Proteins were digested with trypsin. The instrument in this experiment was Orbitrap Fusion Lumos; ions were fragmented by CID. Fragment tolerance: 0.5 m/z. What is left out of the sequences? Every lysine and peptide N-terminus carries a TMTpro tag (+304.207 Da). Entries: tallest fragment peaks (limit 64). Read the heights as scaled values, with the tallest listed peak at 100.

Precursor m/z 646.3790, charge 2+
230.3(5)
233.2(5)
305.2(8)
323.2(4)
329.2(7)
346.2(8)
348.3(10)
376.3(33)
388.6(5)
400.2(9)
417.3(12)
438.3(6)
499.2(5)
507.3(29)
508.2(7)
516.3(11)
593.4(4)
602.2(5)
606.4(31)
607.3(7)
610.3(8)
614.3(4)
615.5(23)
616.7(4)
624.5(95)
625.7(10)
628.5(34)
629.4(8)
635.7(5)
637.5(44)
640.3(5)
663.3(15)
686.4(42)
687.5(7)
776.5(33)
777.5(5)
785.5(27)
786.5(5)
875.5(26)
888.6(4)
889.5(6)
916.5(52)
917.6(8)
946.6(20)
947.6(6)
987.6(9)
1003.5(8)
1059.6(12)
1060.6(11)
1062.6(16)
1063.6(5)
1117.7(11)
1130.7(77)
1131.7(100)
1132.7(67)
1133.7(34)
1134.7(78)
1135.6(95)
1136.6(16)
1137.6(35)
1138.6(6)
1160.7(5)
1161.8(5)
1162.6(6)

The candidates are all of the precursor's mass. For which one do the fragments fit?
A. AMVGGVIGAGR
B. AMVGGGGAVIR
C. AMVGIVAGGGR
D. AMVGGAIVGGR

C. b and y ions matched in the spectrum: 10 for A, 10 for B, 17 for C and 12 for D.

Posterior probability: 99%
Annotation:
y4 346.2
y5 +A 417.3
y6 +V 516.3
y8 +GI 686.4
y9 +V 785.5
y10 +M 916.5
b1 +A 376.3
b2 +M 507.3
b3 +V 606.4
b4 +G 663.3
b5 +I 776.5
b6 +V 875.5
b7 +A 946.6
b8 +G 1003.5
b10 +GG 1117.7
y4-NH3 329.2
y5-NH3 400.2
y6-NH3 499.2
a1 348.3
parent-H2O 2+ 637.5
b2 M+1 508.2
b3 M+1 607.3
y8 M+1 687.5
b5 M+1 777.5
y9 M+1 786.5
y10 M+1 917.6
b7 M+1 947.6